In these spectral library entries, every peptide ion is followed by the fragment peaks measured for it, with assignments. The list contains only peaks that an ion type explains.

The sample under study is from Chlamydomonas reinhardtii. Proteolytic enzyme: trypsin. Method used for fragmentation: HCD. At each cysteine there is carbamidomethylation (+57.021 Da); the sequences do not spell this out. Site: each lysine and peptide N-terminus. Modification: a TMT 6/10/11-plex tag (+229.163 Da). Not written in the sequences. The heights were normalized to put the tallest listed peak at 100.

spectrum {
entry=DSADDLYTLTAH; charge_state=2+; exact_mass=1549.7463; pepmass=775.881
peak_mz  height  Annotation
156.08  100  y1
733.32  92  b5
846.40  69  b6
110.07  45  imm(H)
136.08  35  imm(Y)
1009.47  28  b7
1092.50  25  b8-H2O
227.11  24  y2
618.29  19  b4
230.17  15  intact tag
1110.51  13  b8
209.10  9  y2-H2O
981.47  9  a7
328.16  9  y3
345.20  8  b1
187.14  6  int. TL-CO
1306.63  6  b10-H2O
503.26  5  b3
247.11  5  int. YT-H2O
818.41  5  a6
432.23  4  b2
215.14  4  int. TL
265.12  4  int. YT
1223.60  3  b9
715.31  3  b5-H2O
197.13  3  int. TL-H2O
1082.52  3  a8
1205.59  3  b9-H2O
187.07  3  int. AD
441.24  2  y4
}
Confidence: high

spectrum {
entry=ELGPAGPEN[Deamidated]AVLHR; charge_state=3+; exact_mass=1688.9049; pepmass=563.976
peak_mz  height  Annotation
529.32  100  b3
754.43  49  b6
595.37  47  y5
710.39  46  y6
175.12  46  y1
230.17  32  intact tag
697.41  30  b5
669.41  26  a5
359.21  25  b1
839.43  23  y7
472.30  21  b2
110.07  16  imm(H)
155.08  14  int. GP
425.26  14  y3
199.11  14  int. PE-CO
524.33  13  y4
227.10  13  int. PE
821.42  12  y7-H2O
626.37  10  b4
295.15  9  y2-NH3
312.18  9  y2
331.22  8  a1
158.09  6  y1-NH3
444.30  6  a2
693.37  5  y6-NH3
284.12  5  int. GPE
993.51  5  y9
408.23  5  y3-NH3
342.13  4  int. PEN[Deamidated]
}
Confidence: high

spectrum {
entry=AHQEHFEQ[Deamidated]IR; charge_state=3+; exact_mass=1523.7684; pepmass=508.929
peak_mz  height  Annotation
110.07  100  imm(H)
175.12  68  y1
230.17  58  intact tag
438.26  37  b2
288.20  32  y2
693.35  32  y5
158.09  26  y1-NH3
695.36  24  b4
301.21  21  b1
566.32  16  b3
120.08  15  imm(F)
416.72  13  b5^2
112.09  13  imm(R-NH3)
546.29  13  y4
283.66  12  b3^2
830.42  12  y6
410.27  11  a2
277.12  10  int. FE
285.13  9  int. HF
348.19  9  b4^2
417.24  6  y3
}
Confidence: high

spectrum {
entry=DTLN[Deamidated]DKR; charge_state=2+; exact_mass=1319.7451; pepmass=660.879
peak_mz  height  Annotation
532.37  100  y2
789.38  60  b5
674.35  54  b4
647.40  45  y3
230.17  44  intact tag
175.12  39  y1
651.87  29  p-H2O^2
345.20  28  b1
446.24  22  b2
488.78  21  y6^2
515.35  19  y2-NH3
381.72  17  y4^2
762.43  8  y4
559.33  7  b3
745.40  6  y4-NH3
112.09  6  imm(R-NH3)
158.09  5  y1-NH3
373.20  4  y4-NH3^2
}
Confidence: high